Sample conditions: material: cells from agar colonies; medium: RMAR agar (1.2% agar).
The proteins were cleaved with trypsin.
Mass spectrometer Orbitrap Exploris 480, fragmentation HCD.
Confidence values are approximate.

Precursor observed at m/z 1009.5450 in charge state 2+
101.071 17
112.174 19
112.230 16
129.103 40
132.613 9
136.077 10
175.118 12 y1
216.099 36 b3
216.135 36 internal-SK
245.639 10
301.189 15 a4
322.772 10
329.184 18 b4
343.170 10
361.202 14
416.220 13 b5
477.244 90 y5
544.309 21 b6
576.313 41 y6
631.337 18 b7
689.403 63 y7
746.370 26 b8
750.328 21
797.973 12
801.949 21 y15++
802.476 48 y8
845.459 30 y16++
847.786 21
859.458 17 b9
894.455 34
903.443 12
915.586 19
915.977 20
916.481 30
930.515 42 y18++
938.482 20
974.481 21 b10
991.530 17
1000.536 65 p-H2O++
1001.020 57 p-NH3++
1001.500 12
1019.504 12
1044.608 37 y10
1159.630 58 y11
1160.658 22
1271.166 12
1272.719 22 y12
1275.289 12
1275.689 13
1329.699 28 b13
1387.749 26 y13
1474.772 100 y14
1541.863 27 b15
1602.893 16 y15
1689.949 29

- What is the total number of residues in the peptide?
  It has 20 residues.

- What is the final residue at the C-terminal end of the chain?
  The residue is arginine (R).

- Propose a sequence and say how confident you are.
  #1 SAGLSKSDIDEIILVGGSTR	high, 99%

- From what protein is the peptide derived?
  Chaperone protein DnaK (dnaK, F0RAD4, Cellulophaga lytica), residues 320 to 339.

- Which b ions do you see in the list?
  b3, b4, b5, b6, b7, b8, b9, b10, b13 and b15.

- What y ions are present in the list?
  y1, y5, y6, y7, y8, y10, y11, y12, y13, y14, y15, y16 and y18.

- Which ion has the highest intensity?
  m/z 1474.772 corresponds to y14, i.e. the last 14 residues (SDIDEIILVGGSTR), charge 1+.